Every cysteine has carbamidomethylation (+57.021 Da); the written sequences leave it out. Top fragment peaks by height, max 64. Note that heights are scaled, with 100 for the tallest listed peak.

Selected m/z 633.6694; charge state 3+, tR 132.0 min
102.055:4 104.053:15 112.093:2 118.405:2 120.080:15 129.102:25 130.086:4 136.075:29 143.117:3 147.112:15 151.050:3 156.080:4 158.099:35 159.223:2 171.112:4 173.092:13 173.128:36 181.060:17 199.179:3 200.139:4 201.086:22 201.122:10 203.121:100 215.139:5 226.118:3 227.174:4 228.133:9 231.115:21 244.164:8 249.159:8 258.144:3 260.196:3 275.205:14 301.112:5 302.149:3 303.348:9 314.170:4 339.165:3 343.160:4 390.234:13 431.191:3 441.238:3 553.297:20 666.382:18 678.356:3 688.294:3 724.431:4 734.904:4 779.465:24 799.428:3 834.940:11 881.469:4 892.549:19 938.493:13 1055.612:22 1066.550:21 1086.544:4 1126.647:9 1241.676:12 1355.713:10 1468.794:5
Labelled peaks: 147.11 [y(1)] | 275.21 [y(2)] | 390.23 [y(3)] | 553.30 [y(4)] | 666.38 [y(5)] | 779.47 [y(6)] | 892.55 [y(7)] | 1055.61 [y(8)] | 1126.65 [y(9)] | 1241.68 [y(10)] | 1355.71 [y(11)] | 678.36 [y(11)++] | 1468.79 [y(12)] | 734.90 [y(12)++] | 799.43 [y(13)++] | 834.94 [y(14)++] | 231.12 [b(2)] | 302.15 [b(3)] | 431.19 [b(4)] | 129.10 [y(1)-H2O] | 130.09 [y(1)-NH3] | 203.12 [a(2)] | 143.12 [VA-CO internal] | 171.11 [VA internal] | 173.09 [AE-CO internal] | 199.18 [IL-CO internal] | 200.14 [LN-CO internal] | 201.09 [AE internal] | 227.17 [IL internal] | 228.13 [LN internal] | 301.11 [NDA internal] | 314.17 [AEL internal] | 343.16 [LND internal] | 102.06 [imm(E)] | 104.05 [imm(M)] | 136.08 [imm(Y)]
Matches:
1. MVAELNDAYILLYDKK 0.99
Modified residues: none | Precursor mass error: +0.2 ppm | Matched intensity: 68% | Backbone bonds with an ion: 14 of 15 | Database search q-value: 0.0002 | Protein match: Chaperonin GroEL (groEL, B9L698) | Location: 211-226 | Precursor neutral mass: 1897.986 Da

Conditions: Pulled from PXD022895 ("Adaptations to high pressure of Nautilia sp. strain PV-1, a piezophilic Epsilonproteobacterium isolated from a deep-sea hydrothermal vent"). The sample was taken from Nautilia sp. PV-1. The sample: strain: PV-1; material: cells; genome: NZ_CP026530. Cleaved with trypsin. The experiment used Q Exactive HF as its mass spectrometer.